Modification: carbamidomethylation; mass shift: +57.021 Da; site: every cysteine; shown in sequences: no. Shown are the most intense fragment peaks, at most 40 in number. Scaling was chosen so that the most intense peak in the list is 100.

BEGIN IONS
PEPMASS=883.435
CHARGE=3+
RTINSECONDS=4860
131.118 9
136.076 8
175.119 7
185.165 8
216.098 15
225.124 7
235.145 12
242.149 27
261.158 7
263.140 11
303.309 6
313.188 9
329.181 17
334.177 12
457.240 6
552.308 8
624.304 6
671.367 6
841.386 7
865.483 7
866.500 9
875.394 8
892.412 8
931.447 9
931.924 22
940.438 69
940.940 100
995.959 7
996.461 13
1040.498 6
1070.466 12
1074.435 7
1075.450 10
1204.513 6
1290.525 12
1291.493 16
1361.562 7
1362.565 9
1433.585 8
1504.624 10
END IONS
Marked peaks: [(261.158, "y2"), (841.386, "y7"), (1070.466, "y9"), (940.438, "y17++"), (242.149, "b2"), (329.181, "b3"), (457.240, "b4"), (931.924, "y17-NH3++"), (995.959, "y18-NH3++"), (225.124, "b2-NH3"), (552.308, "b5-H2O"), (313.188, "internal-QLA"), (940.940, "y17++ isotope"), (996.461, "y18-NH3++ isotope")]
Matches: {"LQSQLAQPPSIANMVNDNHNNTNK": 0.90}
PTMs: none; Formula: C109H178N36O39S; Cleavages seen: 7 of 23; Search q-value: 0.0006

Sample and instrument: Protease for the digest: trypsin. Fragmentation used: HCD.